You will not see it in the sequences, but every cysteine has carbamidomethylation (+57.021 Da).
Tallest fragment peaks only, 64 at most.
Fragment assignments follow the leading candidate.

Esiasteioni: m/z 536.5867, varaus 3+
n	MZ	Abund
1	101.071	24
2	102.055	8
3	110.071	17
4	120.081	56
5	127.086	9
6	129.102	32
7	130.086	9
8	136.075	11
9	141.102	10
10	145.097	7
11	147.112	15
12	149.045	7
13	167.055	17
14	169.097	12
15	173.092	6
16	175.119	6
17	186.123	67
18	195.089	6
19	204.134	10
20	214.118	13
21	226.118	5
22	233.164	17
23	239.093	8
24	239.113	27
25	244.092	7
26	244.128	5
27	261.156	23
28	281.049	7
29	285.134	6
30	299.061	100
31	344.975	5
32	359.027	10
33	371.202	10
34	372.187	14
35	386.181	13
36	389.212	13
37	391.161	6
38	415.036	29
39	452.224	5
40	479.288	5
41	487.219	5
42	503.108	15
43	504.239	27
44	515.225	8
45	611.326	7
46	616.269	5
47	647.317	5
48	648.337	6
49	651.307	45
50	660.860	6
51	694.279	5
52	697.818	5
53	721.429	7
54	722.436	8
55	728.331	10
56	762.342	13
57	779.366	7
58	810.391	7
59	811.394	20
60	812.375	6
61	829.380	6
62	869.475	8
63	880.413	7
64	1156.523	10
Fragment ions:
| m/z | ion |
|---|---|
| 147.112 | y1+ +K |
| 261.156 | y2+ +N |
| 389.212 | y3+ +Q |
| 504.239 | y4+ +D |
| 651.307 | y5+ +F |
| 779.366 | y6+ +Q |
| 880.413 | y7+ +T |
| 1156.523 | y9+ +FE |
| 697.818 | y11++ +TH |
| 214.118 | b2+ +NV |
| 452.224 | b4+ +TH |
| 728.331 | b6+ +FE |
| 829.380 | b7+ +T |
| 129.102 | y1-H2O+ |
| 130.086 | y1-NH3+ |
| 244.128 | y2-NH3+ |
| 371.202 | y3-H2O+ |
| 372.187 | y3-NH3+ |
| 762.342 | y6-NH3+ |
| 186.123 | a2+ |
| 239.113 | internal TH |
| 244.092 | internal DQ |
| 285.134 | internal HF |
| 386.181 | internal THF |
| 391.161 | internal QFD |
| 515.225 | internal THFE |
| 101.071 | imm Q |
| 102.055 | imm E |
| 110.071 | imm H |
| 120.081 | imm F |
Candidates, best first:
  NVTHFETQFDQNK: 99%
Mods: none
Formula: C70H102N20O24
Monoisotopic mass: 1606.7376 Da
Explained intensity: 56%
Cleavages seen: 9 of 12
Order not fixed by the main ion series: N1-V2, T3-H4, F5-E6

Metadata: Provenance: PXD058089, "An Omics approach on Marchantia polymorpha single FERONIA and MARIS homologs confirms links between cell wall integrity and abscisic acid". The sample was sourced from Marchantia polymorpha. Digestion was done with trypsin. Run on Q Exactive Plus, fragmented with HCD.